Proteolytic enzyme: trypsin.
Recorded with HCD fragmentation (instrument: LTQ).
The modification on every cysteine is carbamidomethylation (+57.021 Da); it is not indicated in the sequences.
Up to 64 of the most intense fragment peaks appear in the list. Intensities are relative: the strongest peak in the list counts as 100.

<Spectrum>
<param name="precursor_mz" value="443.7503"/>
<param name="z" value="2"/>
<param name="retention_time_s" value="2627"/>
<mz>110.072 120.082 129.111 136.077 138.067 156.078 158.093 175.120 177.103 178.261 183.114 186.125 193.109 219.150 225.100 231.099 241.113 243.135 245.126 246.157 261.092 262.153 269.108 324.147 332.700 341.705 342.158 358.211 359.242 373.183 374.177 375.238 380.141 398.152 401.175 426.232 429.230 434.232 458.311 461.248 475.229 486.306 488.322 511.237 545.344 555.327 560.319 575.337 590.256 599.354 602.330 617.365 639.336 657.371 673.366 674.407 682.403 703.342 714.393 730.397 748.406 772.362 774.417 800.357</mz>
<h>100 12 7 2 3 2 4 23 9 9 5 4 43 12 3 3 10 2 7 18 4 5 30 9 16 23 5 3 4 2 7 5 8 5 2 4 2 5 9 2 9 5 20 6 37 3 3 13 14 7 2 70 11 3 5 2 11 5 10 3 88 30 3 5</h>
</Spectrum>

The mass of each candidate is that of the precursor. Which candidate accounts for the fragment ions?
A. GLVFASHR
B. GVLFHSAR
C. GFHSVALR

Answer: C
b and y ions with a match: 1 for A, 3 for B and 7 for C.

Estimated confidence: 99%
Fragment annotation: 110.072: H immonium | 120.082: F immonium | 158.093: y1-NH3 | 175.120: y1 | 177.103: a2 | 324.147: b3-H2O | 332.700: y6-H2O 2+ | 341.705: y6 2+ | 342.158: b3 | 359.242: y3 | 458.311: y4 | 545.344: y5 | 682.403: y6
Likely co-fragmented peptide: HMELISR (2+, m/z 443.24): 262.153: y2 | 269.108: b2 | 375.238: y3 | 398.152: b3 | 488.322: y4 | 511.237: b4 | 617.365: y5 | 748.406: y6